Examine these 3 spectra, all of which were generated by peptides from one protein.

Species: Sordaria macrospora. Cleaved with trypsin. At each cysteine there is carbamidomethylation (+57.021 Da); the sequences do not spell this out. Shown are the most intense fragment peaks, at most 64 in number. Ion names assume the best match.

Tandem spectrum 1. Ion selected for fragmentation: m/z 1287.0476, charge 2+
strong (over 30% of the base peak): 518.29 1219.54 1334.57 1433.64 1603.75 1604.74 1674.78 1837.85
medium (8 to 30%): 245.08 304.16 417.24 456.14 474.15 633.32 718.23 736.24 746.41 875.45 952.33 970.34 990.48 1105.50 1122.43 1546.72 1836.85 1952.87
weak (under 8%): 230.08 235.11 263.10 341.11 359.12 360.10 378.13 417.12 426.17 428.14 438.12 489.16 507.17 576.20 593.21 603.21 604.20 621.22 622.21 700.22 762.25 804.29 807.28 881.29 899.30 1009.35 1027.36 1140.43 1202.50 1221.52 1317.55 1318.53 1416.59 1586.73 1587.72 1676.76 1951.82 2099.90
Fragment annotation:
304.16 → y2 +ER
417.24 → y3 +L
518.29 → y4 +T
633.32 → y5 +D
746.41 → y6 +L
875.45 → y7 +E
990.48 → y8 +D
1105.50 → y9 +D
1219.54 → y10 +N
1334.57 → y11 +D
1433.64 → y12 +V
1546.72 → y13 +L
1603.75 → y14 +G
1674.78 → y15 +A
1837.85 → y16 +Y
1952.87 → y17 +D
230.08 → b3 +GGD
359.12 → b4 +E
474.15 → b5 +D
621.22 → b6 +F
736.24 → b7 +D
899.30 → b8 +Y
970.34 → b9 +A
1027.36 → b10 +G
1140.43 → b11 +L
1202.50 → y10-NH3
1317.55 → y11-NH3
1416.59 → y12-NH3
1586.73 → y14-NH3
341.11 → b4-H2O
456.14 → b5-H2O
603.21 → b6-H2O
718.23 → b7-H2O
881.29 → b8-H2O
952.33 → b9-H2O
1009.35 → b10-H2O
1122.43 → b11-H2O
1221.52 → b12-H2O
235.11 → int YA
245.08 → int DE
263.10 → int DF
360.10 → int DED
378.13 → int DFD
417.12 → int GDED
426.17 → int FDY
507.17 → int DEDF
First choice: GGDEDFDYAGLVDNDDELDTLER - 0.99

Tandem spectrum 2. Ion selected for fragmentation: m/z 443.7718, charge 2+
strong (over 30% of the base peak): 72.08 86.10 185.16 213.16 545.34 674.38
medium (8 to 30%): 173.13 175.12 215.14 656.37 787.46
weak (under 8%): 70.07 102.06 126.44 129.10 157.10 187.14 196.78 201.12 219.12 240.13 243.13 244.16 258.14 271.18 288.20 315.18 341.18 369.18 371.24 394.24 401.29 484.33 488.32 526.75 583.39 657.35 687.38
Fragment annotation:
175.12 → y1 +R
288.20 → y2 +L
401.29 → y3 +L
488.32 → y4 +S
545.34 → y5 +G
674.38 → y6 +E
787.46 → y7 +L
394.24 → y7++
213.16 → b2 +VL
271.18 → y2-NH3
656.37 → y6-H2O
657.35 → y6-NH3
185.16 → a2
173.13 → int SL-CO
201.12 → int SL
215.14 → int LE-CO
240.13 → int GSL-H2O
243.13 → int LE
258.14 → int GSL
72.08 → imm V
86.10 → imm L/I
102.06 → imm E
First choice: VLEGSLLR - 0.99

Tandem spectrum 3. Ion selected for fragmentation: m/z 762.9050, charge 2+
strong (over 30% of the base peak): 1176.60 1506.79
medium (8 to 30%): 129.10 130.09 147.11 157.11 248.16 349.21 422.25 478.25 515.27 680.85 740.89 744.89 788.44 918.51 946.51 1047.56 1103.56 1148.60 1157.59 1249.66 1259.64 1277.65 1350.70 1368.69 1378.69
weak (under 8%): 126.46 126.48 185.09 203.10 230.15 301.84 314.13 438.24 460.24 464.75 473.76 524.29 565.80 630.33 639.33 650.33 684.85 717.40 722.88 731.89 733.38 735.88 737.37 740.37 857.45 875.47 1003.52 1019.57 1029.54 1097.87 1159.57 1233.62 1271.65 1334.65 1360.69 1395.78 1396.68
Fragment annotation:
147.11 → y1 +K
248.16 → y2 +T
349.21 → y3 +T
478.25 → y4 +E
650.33 → y6 +AT
737.37 → y7 +S
1103.56 → y11
1271.65 → y13 +PA
1368.69 → y14 +P
684.85 → y14++
422.25 → b4
717.40 → b7 +PPT
788.44 → b8 +A
875.47 → b9 +S
438.24 → b9++
946.51 → b10 +A
473.76 → b10++
1047.56 → b11 +T
524.29 → b11++
1176.60 → b12 +E
1277.65 → b13 +T
639.33 → b13++
1378.69 → b14 +T
129.10 → y1-H2O
130.09 → y1-NH3
230.15 → y2-H2O
460.24 → y4-H2O
1350.70 → y14-H2O
464.75 → b10-H2O++
1029.54 → b11-H2O
515.27 → b11-H2O++
1159.57 → b12-NH3
1259.64 → b13-H2O
1360.69 → b14-H2O
680.85 → b14-H2O++
918.51 → a10
1019.57 → a11
1148.60 → a12
1249.66 → a13
185.09 → int TT-H2O
203.10 → int TT
First choice: RPPAPPTASATETTK - 0.99

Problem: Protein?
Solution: CCD97-like C-terminal domain-containing protein (SMACR_06820, A0A8S8ZQ18).

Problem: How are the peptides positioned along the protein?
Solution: VLEGSLLR (98-105), RPPAPPTASATETTK (229-243), GGDEDFDYAGLVDNDDELDTLER (278-300).

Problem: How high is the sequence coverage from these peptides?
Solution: The covered part amounts to 46 of 340 residues (14%).